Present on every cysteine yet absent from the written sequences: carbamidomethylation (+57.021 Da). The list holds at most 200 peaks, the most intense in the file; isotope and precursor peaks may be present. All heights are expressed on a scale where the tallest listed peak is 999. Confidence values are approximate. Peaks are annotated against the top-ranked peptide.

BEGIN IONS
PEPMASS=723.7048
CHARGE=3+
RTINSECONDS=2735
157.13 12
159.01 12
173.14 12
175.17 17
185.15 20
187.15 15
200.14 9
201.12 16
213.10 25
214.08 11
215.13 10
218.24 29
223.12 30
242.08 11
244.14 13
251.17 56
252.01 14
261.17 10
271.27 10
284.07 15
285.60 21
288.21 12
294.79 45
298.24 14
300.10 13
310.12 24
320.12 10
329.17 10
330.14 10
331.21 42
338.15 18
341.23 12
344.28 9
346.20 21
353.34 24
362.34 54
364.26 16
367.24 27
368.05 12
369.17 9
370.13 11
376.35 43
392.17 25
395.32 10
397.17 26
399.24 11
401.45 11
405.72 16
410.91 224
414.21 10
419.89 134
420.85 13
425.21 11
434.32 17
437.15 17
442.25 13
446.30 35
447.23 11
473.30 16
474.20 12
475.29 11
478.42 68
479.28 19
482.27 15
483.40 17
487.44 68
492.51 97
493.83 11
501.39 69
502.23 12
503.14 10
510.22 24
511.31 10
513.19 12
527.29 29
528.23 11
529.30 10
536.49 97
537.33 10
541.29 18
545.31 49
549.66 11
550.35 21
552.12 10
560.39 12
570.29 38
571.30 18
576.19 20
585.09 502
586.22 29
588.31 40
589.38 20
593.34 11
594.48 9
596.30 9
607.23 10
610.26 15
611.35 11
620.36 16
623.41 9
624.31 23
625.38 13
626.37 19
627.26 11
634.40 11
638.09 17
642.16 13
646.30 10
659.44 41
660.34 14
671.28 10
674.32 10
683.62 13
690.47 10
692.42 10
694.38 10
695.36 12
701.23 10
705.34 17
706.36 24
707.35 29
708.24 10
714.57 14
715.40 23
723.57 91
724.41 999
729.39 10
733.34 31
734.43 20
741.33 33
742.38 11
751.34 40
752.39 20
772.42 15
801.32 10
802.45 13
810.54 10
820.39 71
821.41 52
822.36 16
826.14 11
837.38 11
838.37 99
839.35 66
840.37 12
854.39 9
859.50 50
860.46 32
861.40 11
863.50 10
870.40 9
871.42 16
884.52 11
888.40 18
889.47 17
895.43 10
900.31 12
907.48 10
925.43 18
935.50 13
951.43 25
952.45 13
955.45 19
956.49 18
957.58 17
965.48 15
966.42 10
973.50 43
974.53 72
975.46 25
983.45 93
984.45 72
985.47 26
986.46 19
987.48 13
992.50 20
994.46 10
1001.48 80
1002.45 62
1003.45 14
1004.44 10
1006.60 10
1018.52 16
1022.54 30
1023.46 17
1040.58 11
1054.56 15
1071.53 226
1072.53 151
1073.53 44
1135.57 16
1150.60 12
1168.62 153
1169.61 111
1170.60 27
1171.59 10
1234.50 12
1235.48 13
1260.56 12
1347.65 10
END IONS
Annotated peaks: y2+ 218.24 | y3+ 331.21 | y4+ 446.30 | y5+ 545.31 | y6+ 659.44 | y7+ 772.42 | y8+ 859.50 | y9+ 974.53 | y10+ 1071.53 | y10++ 536.49 | y11+ 1168.62 | y11++ 585.09 | b2+ 251.17 | b3+ 364.26 | b5+ 588.31 | b5++ 294.79 | b6+ 751.34 | b6++ 376.35 | b7+ 838.37 | b7++ 419.89 | b8+ 1001.48 | b7-H2O+ 820.39 | b7-H2O++ 410.91 | b8-H2O+ 983.45 | a8+ 973.50 | y4+ isotope 447.23 | b5+ isotope 589.38 | y6+ isotope 660.34 | b6+ isotope 752.39 | b7+ isotope 839.35 | y8+ isotope 860.46 | y9+ isotope 975.46 | b8-H2O+ isotope 984.45 | b8+ isotope 1002.45 | y10+ isotope 1072.53 | y11+ isotope 1169.61
Call: HILHSYSYPPDSINVDLAK
Confidence: 0.99
Mods: none
Molecular formula: C99H149N25O30
Share of listed intensity explained: 43%
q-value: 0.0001
Protein match: Nebulin (NEB, P20929)
Protein positions: 919-937
Precursor neutral mass: 2168.093 Da
Order not fixed by the main ion series: H1-I2, H4-S5, A18-K19

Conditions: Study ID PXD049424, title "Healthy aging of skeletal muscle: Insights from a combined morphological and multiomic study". Derived from Homo sapiens. Digestion was done with trypsin. Data were collected with HCD fragmentation on Orbitrap Fusion Lumos. Fragments were measured at unit resolution, so match them within 0.5 m/z.